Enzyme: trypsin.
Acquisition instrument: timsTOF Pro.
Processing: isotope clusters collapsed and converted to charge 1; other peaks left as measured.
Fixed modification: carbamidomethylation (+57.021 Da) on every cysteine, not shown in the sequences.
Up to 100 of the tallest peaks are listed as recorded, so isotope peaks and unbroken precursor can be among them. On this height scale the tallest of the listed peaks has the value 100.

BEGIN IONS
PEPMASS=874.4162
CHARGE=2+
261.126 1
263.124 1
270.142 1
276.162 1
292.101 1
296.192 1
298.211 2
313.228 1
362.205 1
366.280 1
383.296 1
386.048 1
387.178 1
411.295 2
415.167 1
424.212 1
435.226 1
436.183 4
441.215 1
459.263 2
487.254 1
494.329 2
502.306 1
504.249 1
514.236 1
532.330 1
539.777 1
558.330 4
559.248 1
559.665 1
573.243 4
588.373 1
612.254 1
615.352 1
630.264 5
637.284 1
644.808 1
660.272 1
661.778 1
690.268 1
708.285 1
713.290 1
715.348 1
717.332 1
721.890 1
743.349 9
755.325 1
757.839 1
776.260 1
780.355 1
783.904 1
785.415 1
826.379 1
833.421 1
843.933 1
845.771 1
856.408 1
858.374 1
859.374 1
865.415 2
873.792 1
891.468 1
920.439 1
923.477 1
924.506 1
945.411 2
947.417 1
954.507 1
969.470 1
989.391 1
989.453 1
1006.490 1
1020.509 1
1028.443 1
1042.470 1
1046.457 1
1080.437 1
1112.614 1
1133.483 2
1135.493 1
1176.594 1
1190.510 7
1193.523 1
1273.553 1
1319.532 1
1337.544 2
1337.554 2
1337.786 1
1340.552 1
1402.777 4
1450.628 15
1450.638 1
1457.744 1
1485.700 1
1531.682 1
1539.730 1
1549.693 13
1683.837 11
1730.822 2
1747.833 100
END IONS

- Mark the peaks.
  1747.833	parent
1450.628	y13
1549.693	y14
743.349	y6
1190.510	y11
630.264	y5
558.330	b5
573.243	y4
436.183	y3
1337.544	y12
298.211	b3
411.295	b4
865.415	parent-H2O++
459.263	VVLM[Oxidation] internal
494.329	b5-CH4SO
945.411	y8
1133.483	y10
1046.457	y9
660.272	y12-H2O++
859.374	y7 isotope
858.374	y7
785.415	b8-H2O
1319.532	y12-H2O
1531.682	y14-H2O
1485.700	y14-CH4SO
1273.553	y12-CH4SO
615.352	b6
612.254	y5-H2O
1028.443	y9-H2O

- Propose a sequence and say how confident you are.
  VVVLM[Oxidation]GSTSDLGHCEK [very strong, 99%]

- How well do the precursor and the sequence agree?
  We calculate m/z 874.4213, so the error is -5.8 ppm.

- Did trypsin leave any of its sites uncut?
  None present.